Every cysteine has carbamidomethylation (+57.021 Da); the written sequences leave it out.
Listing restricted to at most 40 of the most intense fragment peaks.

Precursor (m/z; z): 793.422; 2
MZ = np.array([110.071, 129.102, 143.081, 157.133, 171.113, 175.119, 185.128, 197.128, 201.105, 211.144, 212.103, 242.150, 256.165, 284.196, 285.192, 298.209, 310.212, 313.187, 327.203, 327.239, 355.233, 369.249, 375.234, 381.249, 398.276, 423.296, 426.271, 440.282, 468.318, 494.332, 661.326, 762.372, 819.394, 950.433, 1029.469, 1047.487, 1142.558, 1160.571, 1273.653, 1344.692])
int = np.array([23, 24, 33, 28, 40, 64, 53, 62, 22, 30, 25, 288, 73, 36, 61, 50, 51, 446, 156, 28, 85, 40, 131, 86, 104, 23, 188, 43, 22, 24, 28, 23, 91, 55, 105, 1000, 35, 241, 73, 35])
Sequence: AAVAILPMGTGNDLSR, 0.99
Elemental formula: C67H116N20O22S | Monoisotopic mass: 1584.8294 Da | Explained intensity: 81% | Backbone bonds with an ion: 11 of 15 | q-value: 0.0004 | Order not fixed by the main ion series: G11-D13, L14-S15
Labelled peaks: 175.12 -> y1 | 375.23 -> y3 | 661.33 -> y6 | 762.37 -> y7 | 819.39 -> y8 | 950.43 -> y9 | 1047.49 -> y10 | 1160.57 -> y11 | 1273.65 -> y12 | 1344.69 -> y13 | 143.08 -> b2 | 242.15 -> b3 | 313.19 -> b4 | 426.27 -> b5 | 1029.47 -> y10-18 | 1142.56 -> y11-18 | 285.19 -> a4 | 398.28 -> a5 | 157.13 -> int AI-28 | 171.11 -> int AV | 185.13 -> int AI | 211.14 -> int LP | 284.20 -> int VAI | 355.23 -> int AVAI

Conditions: Species listed for the study: Spodoptera frugiperda and Trichoplusia ni. Sample conditions: strain: Sf21; material: cells; extract: tryptic peptides, high pH reversed-phase prefractionated; method: MaxQuant Andromeda peak list, HCD FTMS. enzyme=trypsin. Processing: isotope clusters collapsed and converted to charge 1; other peaks left as measured.